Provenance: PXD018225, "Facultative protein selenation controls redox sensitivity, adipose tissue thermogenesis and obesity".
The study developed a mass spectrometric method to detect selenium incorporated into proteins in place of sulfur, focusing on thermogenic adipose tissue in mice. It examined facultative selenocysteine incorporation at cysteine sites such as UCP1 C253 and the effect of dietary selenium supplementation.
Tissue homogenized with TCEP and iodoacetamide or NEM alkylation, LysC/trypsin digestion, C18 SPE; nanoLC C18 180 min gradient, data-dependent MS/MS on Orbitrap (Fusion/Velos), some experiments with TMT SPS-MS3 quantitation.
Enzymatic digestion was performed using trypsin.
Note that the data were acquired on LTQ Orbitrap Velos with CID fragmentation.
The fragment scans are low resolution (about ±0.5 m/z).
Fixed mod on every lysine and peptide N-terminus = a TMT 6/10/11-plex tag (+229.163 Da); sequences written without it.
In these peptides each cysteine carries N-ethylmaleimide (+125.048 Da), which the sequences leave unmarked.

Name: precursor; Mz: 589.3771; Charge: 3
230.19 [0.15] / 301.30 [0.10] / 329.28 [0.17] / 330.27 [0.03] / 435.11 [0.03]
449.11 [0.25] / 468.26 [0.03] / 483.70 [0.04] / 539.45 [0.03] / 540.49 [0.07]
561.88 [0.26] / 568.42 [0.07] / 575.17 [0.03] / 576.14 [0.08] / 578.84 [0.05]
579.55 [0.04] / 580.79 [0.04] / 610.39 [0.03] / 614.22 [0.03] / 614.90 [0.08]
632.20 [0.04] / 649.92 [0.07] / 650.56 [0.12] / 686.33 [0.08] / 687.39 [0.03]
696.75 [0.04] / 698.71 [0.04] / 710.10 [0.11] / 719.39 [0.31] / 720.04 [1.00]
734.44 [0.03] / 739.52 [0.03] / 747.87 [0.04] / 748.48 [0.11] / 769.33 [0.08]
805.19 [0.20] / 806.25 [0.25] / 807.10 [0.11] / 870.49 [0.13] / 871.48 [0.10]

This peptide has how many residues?
12 residues long.

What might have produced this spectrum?
- VPLKPYAAPVPR - 99%

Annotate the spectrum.
a1 (301.30), b1 (329.28), b4^2+ (449.11), y4 (468.26), b6^2+ (578.84), y6 (610.39), b8^2+ (649.92), b9^2+ (698.71), y11^2+ (719.39), b10^2+ (748.48), y8 (870.49)

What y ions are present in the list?
y4, y6, y8 and y11.

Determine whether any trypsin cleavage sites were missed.
Missed cleavages: none.